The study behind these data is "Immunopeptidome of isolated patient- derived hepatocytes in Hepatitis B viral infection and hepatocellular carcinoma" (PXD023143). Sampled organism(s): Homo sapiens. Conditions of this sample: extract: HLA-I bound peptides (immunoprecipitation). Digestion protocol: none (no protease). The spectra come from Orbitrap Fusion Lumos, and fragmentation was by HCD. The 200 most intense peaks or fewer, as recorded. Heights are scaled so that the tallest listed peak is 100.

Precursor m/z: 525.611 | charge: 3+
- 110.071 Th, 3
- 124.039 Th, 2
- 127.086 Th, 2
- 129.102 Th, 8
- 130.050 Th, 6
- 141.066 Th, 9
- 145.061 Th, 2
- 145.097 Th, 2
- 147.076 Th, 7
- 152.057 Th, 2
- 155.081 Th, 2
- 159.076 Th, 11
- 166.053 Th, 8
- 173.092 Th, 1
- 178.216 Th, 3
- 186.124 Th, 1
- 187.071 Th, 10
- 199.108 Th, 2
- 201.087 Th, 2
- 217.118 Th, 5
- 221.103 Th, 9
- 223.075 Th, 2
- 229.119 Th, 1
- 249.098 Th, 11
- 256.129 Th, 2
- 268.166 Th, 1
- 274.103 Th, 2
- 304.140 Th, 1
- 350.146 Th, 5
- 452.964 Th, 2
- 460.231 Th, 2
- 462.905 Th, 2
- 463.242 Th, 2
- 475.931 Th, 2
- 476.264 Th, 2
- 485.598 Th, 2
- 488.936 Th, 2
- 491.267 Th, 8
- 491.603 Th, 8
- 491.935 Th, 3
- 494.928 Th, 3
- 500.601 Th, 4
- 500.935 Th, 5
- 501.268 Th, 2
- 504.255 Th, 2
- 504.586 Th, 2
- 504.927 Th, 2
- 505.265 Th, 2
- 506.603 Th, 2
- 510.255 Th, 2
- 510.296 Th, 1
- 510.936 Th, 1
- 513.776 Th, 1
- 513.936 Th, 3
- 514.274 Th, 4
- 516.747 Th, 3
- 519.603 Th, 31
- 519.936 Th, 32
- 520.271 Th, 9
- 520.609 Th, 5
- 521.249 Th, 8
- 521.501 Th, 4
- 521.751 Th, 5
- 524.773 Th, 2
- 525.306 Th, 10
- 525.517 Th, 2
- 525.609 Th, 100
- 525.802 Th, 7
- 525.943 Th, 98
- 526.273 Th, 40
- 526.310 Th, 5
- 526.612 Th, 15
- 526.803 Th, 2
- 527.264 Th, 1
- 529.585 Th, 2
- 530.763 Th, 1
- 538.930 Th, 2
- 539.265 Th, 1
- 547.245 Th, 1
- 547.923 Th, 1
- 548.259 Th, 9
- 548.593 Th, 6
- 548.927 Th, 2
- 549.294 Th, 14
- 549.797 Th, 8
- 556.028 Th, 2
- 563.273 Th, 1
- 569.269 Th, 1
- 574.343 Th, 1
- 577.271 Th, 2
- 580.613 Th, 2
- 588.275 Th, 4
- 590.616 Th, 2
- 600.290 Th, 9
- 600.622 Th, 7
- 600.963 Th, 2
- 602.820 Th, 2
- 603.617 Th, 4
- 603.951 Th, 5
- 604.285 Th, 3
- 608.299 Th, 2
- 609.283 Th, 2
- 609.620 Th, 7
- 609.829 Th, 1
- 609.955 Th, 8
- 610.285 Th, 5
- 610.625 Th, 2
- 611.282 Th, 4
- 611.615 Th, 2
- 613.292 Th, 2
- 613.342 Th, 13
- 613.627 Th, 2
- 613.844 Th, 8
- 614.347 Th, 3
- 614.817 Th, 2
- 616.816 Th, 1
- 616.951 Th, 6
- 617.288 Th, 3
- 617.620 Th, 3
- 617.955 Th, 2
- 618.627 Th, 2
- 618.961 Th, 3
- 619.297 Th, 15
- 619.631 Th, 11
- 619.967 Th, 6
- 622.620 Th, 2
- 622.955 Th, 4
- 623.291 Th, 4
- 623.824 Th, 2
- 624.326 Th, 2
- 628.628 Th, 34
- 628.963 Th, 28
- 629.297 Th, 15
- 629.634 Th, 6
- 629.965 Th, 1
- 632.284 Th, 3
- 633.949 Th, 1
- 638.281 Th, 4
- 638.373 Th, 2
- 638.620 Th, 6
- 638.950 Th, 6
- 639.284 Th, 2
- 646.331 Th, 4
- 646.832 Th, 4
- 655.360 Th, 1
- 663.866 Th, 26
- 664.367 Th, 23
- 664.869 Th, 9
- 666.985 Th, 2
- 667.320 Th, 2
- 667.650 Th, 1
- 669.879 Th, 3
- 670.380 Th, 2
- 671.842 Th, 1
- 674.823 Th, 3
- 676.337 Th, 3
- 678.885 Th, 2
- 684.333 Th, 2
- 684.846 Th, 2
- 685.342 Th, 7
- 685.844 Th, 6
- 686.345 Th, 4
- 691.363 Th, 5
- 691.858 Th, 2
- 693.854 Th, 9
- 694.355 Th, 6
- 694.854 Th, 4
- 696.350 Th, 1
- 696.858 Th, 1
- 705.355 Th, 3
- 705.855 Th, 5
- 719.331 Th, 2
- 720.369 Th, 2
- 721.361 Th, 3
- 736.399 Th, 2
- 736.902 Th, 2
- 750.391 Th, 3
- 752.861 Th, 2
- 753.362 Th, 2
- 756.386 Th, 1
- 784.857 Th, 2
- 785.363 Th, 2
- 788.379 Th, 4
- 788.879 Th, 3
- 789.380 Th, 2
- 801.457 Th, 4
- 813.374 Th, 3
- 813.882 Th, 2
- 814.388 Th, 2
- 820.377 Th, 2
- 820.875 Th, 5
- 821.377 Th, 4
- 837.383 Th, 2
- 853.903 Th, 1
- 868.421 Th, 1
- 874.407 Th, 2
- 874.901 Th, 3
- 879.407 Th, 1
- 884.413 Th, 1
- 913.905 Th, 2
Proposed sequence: (-17.03)-QHTKANRQREPGLG [0.90]
Mods: cyclisation to pyroglutamate on the N-terminus | Elemental formula: C65H107N25O21 | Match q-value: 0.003 | Protein: Medium-chain specific acyl-CoA dehydrogenase, mitochondrial (ACADM, P11310) | Order not shown by the fragments: Q1-H2, N6-E10, P11-G12
Peaks accounted for: 525.609: parent(3+) | 525.943: parent(3+) 13C | 526.273: parent(3+) 13C2 | 519.936: parent-H2O(3+) 13C | 519.603: parent-H2O(3+) | 663.866: y12(2+) | 664.367: y12(2+) 13C | 526.612: parent(3+) 13C3 | 549.294: y10(2+) | 613.342: y11(2+) | 249.098: b2 | 693.854: b12(2+) | 520.271: parent-H2O(3+) 13C2 | 664.869: y12(2+) 13C2 | 221.103: a2 | 549.797: y10(2+) 13C | 613.844: y11(2+) 13C | 685.342: b12-NH3(2+) | 694.355: b12(2+) 13C | 685.844: b12-NH3(2+) 13C | 350.146: b3 | 520.609: parent-H2O(3+) 13C3 | 686.345: b12-NH3(2+) 13C2 | 694.854: b12(2+) 13C2 | 750.391: b13(2+) | 110.071: immonium H | 614.347: y11(2+) 13C2 | 608.299: b10-NH3(2+) | 684.846: b12-H2O(2+) | 460.231: b4-H2O | 616.816: b10(2+) | 268.166: internal PGL | 513.776: y9(2+)